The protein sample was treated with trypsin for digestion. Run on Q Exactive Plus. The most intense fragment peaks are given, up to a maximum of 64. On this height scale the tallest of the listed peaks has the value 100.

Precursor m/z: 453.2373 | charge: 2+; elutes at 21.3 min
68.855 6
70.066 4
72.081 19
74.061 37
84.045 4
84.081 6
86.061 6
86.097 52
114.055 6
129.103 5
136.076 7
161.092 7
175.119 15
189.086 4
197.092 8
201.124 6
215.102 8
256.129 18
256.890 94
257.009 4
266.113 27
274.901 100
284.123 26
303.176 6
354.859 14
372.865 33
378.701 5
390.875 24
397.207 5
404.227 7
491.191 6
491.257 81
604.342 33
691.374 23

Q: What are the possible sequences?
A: (ac)-ATSISTQR
Certainty: confident

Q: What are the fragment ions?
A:
- imm(T), 74.061
- imm(Q-NH3), 84.045
- a1, 86.061
- imm(L/I), 86.097
- b1, 114.055
- y1, 175.119
- b2-H2O, 197.092
- b2, 215.102
- b3-H2O, 284.123
- y2, 303.176
- b4-H2O, 397.207
- y3, 404.227
- y4, 491.257
- y5, 604.342
- y6, 691.374